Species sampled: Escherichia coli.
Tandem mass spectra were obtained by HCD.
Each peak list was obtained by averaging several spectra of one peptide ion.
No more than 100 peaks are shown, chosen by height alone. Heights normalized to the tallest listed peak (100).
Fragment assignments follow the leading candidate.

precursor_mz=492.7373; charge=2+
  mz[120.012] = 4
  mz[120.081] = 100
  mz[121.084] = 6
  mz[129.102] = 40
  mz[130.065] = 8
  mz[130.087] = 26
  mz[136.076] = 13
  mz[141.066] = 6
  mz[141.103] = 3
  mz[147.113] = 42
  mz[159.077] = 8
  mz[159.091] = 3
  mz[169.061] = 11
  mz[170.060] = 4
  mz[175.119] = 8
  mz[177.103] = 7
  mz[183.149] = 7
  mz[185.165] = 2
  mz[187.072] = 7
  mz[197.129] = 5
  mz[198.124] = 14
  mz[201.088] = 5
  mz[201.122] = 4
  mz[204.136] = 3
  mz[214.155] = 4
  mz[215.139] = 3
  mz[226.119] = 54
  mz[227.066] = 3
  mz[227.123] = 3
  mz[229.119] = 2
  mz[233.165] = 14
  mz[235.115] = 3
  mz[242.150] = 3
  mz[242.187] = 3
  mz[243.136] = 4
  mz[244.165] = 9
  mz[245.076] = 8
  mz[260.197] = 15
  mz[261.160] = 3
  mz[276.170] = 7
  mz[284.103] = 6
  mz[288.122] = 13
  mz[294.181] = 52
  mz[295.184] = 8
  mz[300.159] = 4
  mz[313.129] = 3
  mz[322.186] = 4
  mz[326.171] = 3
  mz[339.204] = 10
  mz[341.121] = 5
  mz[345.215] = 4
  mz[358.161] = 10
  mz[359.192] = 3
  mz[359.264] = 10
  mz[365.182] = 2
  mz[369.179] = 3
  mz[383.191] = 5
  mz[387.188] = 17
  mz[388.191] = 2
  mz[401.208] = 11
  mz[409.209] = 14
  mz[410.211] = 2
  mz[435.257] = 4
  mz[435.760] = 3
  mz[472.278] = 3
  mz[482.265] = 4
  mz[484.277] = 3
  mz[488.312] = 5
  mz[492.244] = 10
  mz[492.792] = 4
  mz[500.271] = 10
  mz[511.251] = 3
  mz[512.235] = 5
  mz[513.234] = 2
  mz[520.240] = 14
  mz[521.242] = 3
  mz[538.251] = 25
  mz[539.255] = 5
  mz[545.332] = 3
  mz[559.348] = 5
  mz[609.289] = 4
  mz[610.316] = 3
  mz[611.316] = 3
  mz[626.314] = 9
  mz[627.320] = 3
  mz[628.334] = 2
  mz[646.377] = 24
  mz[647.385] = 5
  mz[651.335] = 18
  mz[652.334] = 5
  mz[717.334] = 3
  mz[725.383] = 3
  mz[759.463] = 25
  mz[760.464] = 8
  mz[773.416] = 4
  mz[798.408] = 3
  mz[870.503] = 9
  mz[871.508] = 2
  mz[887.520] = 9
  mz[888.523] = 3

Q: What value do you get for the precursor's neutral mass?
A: Neutral mass = 2 × (m/z − 1.00728) = 983.460 Da.

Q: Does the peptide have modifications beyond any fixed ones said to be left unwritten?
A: No, nothing to report.

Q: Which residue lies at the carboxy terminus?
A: That is lysine (K).

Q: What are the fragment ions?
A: y1 +K at 147.11, y2 +F at 294.18, y3 +D at 409.21, y4 +E at 538.25, y5 +I at 651.34, y5++ at 326.17, y6 +F at 798.41, b2 +EG at 187.07, y1-H2O at 129.10, y1-NH3 at 130.09, y2-H2O at 276.17, y4-H2O at 520.24, b2-H2O at 169.06, a2 at 159.08, internal IED at 358.16, immonium F at 120.08, immonium F isotope at 121.08, y2 isotope at 295.18, y3 isotope at 410.21, y4-H2O isotope at 521.24, y4 isotope at 539.26, y5 isotope at 652.33

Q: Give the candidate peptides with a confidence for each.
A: EGFIEDFK
Probability: 0.99

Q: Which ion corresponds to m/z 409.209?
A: m/z 409.209 is identified as y3, representing the last 3 residues (DFK), charge 1+.

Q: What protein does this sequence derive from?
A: Small ribosomal subunit protein uS8 (rpsH, P0A7W7), residues 43 to 50.